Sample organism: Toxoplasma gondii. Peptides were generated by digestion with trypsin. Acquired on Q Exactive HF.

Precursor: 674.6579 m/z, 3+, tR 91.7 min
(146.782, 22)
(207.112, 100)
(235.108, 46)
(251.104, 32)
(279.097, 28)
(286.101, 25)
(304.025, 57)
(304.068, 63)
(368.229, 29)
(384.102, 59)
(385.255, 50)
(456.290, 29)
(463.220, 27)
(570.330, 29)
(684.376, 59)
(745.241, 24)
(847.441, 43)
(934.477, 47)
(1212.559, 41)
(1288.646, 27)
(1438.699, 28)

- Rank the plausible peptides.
  SFIDYAIDYSYNNAPLR
Confidence: 0.99
Close rivals: -

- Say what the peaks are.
  - y3 +PLR, 385.255
- y4 +A, 456.290
- y5 +N, 570.330
- y6 +N, 684.376
- y7 +Y, 847.441
- y8 +S, 934.477
- y10 +DY, 1212.559
- b2 +SF, 235.108
- b4 +ID, 463.220
- y3-NH3, 368.229
- a2, 207.112
- YS internal, 251.104
- DY internal, 279.097

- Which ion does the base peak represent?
  The peak at m/z 207.112 is assigned to a2, which represents the first 2 residues (SF), charge 1+, minus CO.

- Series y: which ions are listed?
  y3, y4, y5, y6, y7, y8 and y10.

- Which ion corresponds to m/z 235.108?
  Peak at m/z 235.108, assigned b2: the first 2 residues (SF), charge 1+.

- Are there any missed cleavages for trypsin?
  No missed sites.